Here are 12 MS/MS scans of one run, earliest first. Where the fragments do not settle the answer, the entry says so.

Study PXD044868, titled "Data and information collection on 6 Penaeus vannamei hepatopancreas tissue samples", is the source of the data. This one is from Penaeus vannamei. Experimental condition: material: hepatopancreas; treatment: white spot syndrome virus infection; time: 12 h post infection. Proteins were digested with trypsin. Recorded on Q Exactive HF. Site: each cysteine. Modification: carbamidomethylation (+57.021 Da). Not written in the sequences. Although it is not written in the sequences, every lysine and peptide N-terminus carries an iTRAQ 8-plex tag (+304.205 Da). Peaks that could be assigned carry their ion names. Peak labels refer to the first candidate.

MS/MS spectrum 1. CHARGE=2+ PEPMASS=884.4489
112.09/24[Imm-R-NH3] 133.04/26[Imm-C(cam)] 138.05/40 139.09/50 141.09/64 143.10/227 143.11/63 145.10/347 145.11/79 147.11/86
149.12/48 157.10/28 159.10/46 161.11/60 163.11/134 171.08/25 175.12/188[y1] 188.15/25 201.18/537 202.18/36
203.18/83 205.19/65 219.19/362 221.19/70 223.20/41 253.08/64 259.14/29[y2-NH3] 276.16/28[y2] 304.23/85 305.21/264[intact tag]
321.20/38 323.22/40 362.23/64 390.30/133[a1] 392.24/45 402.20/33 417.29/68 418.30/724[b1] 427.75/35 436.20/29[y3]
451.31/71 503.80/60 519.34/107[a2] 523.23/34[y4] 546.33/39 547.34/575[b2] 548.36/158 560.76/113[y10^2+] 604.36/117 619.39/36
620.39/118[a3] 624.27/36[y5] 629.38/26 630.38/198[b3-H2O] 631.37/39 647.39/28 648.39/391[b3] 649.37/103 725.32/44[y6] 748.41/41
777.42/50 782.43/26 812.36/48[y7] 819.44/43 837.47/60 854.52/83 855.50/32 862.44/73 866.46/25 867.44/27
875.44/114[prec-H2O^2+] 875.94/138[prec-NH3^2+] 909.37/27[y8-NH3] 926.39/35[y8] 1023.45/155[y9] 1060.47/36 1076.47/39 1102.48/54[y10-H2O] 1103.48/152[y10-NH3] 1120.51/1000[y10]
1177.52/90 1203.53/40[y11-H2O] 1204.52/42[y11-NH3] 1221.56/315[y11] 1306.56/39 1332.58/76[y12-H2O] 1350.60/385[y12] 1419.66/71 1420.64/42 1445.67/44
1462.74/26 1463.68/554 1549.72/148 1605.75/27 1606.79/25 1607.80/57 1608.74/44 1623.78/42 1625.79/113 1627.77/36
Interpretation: LETPPNSTTSCTR (99%)
Matched intensity: 50%
Order not fixed by the main ion series: none

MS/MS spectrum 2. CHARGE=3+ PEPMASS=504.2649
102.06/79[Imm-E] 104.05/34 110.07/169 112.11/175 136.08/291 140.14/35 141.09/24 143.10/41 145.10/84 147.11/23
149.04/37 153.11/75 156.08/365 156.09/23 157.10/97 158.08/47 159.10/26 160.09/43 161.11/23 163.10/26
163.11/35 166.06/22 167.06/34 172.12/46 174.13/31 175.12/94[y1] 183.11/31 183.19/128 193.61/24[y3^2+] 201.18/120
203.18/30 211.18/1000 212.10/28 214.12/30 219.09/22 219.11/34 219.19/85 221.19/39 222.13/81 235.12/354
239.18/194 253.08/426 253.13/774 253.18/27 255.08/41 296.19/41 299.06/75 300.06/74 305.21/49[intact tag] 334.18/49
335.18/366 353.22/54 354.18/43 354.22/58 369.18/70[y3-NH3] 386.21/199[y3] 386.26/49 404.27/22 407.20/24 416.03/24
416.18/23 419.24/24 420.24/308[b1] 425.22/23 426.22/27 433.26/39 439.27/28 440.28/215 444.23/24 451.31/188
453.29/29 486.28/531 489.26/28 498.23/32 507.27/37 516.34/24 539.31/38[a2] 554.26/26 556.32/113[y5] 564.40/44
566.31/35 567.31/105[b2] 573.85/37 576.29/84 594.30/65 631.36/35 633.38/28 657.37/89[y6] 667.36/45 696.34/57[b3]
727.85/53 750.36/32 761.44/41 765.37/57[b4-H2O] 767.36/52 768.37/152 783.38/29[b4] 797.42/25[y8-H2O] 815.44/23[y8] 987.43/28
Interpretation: DFESATGIPNR (90%)
Matched intensity: 14%
Order not fixed by the main ion series: G7-I8, P9-N10

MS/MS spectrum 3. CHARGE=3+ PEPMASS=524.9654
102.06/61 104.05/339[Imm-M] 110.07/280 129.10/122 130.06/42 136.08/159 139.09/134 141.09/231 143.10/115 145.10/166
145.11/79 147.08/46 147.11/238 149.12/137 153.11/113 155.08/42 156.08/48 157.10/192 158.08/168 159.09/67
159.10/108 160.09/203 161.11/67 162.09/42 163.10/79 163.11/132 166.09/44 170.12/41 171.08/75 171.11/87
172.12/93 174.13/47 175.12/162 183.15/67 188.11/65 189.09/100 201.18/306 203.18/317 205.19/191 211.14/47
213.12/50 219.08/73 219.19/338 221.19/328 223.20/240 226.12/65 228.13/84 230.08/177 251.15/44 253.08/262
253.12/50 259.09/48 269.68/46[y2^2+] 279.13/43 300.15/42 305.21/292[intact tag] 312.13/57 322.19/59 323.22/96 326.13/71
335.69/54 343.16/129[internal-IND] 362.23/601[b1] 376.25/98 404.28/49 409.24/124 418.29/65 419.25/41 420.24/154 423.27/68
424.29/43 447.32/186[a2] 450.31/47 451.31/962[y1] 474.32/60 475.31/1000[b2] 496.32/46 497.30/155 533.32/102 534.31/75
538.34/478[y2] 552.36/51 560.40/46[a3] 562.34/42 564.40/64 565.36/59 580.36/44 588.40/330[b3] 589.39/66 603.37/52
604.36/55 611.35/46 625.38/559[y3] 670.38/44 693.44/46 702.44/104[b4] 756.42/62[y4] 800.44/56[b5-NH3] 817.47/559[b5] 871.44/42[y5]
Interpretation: GIINDMSSK (99%)
Matched intensity: 40%
Order not fixed by the main ion series: none

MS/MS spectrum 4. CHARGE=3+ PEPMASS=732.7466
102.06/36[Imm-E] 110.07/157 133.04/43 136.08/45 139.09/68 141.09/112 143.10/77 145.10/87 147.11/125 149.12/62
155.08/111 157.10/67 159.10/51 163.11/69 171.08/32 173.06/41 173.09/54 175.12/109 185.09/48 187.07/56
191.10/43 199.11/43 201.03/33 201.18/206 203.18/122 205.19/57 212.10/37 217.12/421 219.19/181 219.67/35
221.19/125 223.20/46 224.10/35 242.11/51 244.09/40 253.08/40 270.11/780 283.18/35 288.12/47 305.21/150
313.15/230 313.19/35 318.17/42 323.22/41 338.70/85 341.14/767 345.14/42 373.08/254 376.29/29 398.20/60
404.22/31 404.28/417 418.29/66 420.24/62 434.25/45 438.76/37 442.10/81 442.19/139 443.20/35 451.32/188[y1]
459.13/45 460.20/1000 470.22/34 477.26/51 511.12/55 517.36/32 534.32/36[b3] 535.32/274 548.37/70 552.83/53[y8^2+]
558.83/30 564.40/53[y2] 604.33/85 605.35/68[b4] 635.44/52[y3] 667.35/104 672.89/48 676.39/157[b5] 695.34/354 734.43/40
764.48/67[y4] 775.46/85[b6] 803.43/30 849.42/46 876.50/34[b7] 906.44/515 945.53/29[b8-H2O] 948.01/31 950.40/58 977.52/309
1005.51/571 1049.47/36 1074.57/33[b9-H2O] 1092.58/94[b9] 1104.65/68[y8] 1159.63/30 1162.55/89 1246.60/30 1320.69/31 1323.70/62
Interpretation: AGTAAVTSEPSGVEALK (90%)
Matched intensity: 9%
Order not fixed by the main ion series: A1-T3, S8-E9, P10-V13

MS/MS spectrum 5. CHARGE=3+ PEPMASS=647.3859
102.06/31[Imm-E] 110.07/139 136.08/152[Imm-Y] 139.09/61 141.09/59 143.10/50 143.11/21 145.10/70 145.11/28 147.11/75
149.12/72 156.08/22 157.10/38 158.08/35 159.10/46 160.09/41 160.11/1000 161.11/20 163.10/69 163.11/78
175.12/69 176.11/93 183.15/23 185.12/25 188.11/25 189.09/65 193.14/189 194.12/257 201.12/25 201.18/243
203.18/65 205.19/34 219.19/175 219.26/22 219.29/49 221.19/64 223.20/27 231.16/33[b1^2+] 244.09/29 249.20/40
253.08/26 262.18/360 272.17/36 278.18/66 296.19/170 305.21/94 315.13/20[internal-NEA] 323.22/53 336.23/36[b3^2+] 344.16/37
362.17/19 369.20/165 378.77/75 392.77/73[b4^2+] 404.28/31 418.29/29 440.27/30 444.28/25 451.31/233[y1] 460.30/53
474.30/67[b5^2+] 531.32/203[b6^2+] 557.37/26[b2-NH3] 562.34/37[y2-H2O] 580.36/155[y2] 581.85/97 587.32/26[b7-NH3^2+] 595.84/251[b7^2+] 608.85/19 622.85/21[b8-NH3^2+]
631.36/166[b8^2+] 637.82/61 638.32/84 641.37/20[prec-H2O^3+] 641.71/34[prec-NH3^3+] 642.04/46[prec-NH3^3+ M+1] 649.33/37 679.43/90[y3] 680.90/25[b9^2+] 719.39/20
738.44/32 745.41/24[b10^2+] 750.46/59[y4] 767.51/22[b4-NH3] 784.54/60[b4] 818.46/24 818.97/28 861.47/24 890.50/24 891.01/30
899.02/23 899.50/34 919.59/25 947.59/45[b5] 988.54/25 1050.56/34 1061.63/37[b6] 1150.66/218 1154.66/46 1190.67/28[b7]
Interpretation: RLPLYNEAVEK (99%)
Matched intensity: 27%
Protein's organism: Penaeus vannamei
Order not fixed by the main ion series: L2-P3

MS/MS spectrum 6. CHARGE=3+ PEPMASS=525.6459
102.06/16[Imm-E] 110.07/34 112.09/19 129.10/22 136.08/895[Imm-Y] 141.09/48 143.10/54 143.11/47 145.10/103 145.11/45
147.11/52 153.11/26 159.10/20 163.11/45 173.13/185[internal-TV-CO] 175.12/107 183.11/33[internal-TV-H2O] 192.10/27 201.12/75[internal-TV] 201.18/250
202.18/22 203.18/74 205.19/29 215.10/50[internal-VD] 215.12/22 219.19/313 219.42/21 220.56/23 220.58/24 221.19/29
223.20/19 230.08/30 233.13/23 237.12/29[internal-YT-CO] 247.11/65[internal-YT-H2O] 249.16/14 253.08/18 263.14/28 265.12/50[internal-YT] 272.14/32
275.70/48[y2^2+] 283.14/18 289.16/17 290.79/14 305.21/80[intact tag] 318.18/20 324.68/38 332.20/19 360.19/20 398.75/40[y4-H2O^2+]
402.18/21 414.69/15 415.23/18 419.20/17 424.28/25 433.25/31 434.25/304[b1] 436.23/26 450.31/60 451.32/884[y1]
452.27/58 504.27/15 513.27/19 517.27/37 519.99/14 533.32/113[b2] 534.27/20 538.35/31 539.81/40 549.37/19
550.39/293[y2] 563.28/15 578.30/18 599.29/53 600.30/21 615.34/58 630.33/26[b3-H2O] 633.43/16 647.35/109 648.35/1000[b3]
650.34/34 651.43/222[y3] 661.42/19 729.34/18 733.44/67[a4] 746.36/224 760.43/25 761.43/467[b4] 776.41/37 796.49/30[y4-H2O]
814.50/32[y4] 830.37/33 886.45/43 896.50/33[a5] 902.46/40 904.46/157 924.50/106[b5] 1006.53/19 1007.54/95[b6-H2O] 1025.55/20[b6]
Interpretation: EVDLYTVK (99%)
Matched intensity: 62%
Protein's organism: Penaeus vannamei
Order not fixed by the main ion series: none

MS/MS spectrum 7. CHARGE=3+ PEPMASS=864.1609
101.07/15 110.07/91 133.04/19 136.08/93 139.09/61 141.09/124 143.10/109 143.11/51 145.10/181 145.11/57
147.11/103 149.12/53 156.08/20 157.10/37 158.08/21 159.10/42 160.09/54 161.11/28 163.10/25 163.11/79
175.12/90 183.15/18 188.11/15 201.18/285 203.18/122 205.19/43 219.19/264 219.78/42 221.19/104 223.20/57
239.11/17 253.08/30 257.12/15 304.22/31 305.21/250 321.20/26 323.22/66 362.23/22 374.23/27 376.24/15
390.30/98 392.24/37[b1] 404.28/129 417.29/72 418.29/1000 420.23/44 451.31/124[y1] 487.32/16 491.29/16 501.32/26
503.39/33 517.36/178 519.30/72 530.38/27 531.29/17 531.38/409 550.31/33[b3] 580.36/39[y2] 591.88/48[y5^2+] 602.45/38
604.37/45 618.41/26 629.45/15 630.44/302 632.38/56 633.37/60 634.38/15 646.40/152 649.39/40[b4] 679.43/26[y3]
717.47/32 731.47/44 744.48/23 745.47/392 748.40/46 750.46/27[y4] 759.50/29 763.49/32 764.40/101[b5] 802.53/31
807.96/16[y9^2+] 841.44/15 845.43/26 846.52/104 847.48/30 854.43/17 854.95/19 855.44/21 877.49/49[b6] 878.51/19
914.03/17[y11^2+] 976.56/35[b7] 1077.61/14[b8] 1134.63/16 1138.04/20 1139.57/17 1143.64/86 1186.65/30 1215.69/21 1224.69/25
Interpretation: SSAVDLVTESDKAVEK (90%)
Matched intensity: 8%
Protein's organism: Penaeus vannamei
Order not fixed by the main ion series: S2-A3, E9-D11

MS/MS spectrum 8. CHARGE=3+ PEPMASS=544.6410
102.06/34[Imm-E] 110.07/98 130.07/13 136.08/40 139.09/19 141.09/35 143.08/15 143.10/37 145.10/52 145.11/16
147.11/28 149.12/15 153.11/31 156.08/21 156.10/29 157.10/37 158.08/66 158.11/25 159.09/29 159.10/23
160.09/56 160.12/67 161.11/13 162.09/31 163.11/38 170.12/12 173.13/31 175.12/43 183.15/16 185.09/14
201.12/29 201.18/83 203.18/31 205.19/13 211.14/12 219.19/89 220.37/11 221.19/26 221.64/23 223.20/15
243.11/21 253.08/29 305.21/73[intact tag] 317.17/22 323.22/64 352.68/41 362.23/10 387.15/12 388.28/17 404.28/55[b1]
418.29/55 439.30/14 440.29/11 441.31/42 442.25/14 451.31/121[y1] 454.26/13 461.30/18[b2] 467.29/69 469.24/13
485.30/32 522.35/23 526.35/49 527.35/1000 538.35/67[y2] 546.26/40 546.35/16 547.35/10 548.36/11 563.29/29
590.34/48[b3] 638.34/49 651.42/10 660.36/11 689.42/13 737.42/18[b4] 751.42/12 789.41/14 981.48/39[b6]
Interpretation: VGEFEDLSK (90%)
Matched intensity: 13%
Protein's organism: Penaeus vannamei
Order not fixed by the main ion series: E5-D6

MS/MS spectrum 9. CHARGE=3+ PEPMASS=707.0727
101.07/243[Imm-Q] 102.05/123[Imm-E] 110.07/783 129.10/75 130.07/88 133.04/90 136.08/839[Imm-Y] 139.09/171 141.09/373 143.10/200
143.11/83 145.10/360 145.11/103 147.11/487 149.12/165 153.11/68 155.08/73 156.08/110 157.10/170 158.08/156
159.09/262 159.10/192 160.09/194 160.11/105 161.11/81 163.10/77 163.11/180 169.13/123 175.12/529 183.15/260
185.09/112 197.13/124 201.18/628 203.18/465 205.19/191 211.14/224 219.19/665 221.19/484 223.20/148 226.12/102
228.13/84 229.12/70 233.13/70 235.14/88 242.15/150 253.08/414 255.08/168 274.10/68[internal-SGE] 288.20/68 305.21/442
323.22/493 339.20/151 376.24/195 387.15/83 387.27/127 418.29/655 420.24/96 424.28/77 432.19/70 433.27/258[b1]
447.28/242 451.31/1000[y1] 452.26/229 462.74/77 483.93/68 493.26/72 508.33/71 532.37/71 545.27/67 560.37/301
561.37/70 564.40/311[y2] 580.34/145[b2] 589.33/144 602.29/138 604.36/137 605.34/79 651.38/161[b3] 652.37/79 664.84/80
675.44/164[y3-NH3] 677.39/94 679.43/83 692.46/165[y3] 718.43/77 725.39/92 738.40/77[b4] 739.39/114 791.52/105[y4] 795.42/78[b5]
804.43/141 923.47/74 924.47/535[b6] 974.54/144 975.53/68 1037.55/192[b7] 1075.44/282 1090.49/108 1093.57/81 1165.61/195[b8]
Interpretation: QFASGELQYVQLK (99%)
Matched intensity: 23%
Protein's organism: Penaeus vannamei
Order not fixed by the main ion series: none

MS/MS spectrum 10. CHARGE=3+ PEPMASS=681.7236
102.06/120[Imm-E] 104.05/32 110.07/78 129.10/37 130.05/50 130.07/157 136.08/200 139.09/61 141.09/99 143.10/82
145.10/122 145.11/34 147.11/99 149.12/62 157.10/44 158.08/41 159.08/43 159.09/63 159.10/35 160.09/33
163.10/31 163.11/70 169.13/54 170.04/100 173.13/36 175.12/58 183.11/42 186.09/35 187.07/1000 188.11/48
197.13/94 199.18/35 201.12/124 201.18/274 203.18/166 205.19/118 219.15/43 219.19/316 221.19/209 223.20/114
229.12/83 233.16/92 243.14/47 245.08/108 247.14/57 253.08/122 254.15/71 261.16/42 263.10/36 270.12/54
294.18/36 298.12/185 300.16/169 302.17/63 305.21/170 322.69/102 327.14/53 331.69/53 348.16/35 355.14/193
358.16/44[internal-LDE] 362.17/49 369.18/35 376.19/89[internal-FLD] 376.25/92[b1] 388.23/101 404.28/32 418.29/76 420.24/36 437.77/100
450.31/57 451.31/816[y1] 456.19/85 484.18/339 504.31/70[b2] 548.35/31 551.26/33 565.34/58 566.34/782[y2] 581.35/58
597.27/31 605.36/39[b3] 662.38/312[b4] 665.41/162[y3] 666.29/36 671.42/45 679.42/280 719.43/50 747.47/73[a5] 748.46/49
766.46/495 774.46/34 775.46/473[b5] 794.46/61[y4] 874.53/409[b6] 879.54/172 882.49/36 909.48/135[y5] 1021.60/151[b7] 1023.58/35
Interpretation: AQTGIVFLDEVDK (99%)
Matched intensity: 31%
Order not fixed by the main ion series: none

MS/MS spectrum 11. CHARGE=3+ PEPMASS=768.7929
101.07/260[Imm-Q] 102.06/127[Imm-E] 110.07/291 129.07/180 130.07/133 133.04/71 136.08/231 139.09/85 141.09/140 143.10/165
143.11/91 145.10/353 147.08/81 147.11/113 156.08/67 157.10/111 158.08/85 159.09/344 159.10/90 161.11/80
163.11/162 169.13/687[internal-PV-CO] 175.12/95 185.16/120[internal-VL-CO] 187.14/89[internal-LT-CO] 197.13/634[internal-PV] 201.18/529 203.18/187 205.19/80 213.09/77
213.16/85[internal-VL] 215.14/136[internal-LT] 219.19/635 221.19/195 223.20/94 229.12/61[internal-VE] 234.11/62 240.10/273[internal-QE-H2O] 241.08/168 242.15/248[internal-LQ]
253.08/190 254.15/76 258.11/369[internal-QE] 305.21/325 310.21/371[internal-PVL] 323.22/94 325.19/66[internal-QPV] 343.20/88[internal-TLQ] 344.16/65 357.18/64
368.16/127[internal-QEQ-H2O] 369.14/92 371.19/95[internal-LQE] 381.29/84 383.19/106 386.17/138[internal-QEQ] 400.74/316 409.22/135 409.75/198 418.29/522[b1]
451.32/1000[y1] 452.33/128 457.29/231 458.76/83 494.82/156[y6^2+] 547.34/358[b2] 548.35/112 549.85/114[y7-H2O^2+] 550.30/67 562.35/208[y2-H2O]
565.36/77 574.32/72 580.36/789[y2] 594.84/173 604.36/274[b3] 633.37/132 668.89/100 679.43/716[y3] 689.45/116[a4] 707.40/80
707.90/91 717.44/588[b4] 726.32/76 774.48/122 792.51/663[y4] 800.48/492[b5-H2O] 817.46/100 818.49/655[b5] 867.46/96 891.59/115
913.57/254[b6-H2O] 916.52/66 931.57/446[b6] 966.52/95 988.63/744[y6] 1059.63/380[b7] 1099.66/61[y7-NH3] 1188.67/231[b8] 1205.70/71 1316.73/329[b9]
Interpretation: LEGLTLQEQPVLVEK (99%)
Matched intensity: 60%
Order not fixed by the main ion series: P10-V11

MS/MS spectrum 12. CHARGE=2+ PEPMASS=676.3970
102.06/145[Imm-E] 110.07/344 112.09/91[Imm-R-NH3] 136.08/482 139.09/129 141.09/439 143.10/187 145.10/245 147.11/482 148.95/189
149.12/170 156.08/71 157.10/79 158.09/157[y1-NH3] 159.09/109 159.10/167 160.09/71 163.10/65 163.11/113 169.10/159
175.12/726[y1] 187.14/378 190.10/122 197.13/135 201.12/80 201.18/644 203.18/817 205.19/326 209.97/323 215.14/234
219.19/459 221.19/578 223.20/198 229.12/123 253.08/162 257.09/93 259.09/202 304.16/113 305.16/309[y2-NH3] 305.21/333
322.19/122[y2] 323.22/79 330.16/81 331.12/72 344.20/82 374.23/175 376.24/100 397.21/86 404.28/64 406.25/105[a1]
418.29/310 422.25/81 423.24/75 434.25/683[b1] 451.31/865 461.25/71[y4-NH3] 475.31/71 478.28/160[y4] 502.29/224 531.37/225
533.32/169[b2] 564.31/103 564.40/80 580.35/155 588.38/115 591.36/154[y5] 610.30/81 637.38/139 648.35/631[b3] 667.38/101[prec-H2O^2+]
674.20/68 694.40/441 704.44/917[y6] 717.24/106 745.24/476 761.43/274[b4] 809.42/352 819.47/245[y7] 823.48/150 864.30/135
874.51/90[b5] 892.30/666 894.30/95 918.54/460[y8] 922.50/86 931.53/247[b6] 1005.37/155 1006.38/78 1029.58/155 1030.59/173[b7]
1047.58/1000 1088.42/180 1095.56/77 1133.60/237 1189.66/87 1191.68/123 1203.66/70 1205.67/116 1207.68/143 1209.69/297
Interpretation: EVDIIGVFR (70%) or EVDILGVFR (30%)
The sequence fits with Ile and with Leu.